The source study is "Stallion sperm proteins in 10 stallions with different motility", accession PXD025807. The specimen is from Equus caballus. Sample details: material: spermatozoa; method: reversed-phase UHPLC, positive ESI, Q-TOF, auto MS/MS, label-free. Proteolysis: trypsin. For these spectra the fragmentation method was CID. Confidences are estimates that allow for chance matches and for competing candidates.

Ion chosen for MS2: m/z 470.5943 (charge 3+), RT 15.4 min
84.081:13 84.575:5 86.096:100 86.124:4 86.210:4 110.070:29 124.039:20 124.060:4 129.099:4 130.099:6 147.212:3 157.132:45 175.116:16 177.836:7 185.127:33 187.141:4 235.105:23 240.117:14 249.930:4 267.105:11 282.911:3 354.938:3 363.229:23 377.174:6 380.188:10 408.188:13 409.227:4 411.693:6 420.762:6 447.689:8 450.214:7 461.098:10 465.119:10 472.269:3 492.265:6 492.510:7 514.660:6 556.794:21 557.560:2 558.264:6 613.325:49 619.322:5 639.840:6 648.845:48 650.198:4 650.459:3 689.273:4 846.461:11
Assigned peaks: 175.116 [y1]; 377.174 [y3]; 846.461 [y7]; 492.265 [y8^2+]; 613.325 [y10^2+]; 648.845 [y11^2+]; 185.127 [b2]; 639.840 [y11-18^2+]; 157.132 [a2]; 267.105 [internal-EH]; 380.188 [internal-IEH]; 84.081 [imm. K-17]; 86.096 [imm. L/I]; 110.070 [imm. H]
Potential peptides:
1) IAIEHLDKISDR - 99%
Mods: none | Chemical formula: C61H104N18O20 | Monoisotopic mass: 1408.7674 Da | Matched intensity: 60% | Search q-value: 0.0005 | Protein match: T-complex protein 1 subunit epsilon (CCT5, F6UH83) | Residues: 143-154 | Species: Equus caballus